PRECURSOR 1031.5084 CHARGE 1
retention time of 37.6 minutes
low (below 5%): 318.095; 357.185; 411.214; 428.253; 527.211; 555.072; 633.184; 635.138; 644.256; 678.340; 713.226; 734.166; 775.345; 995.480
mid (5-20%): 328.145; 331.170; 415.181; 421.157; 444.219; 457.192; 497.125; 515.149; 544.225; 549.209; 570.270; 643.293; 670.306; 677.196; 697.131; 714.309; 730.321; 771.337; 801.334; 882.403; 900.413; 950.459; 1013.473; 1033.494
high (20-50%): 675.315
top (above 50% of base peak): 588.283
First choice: WAVSPETEL
Conf.: likely
Other candidates: GLWSPEQKS [long shot]
Different peptides fit this precursor.
Neutral mass: 1030.501 Da
Matched peaks (first sequence): y5 (588.283) | y6 (675.315) | b3 (357.185) | b4 (444.219) | b6 (670.306) | b7 (771.337) | b8 (900.413) | y5-H2O (570.270) | b8-H2O (882.403) | p-H2O (1013.473) | internal-PET (328.145) | internal-SPET (415.181) | internal-PETE (457.192)

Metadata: Sample species: Homo sapiens. Experimental condition: material: pleural effusion cells; clinical group: epithelioid malignant pleural mesothelioma; extract: HLA class I peptides (W6/32 immunoprecipitation). The experiment did not involve protease digestion of the sample. Data acquired on Bruker Daltonics timsTOF series.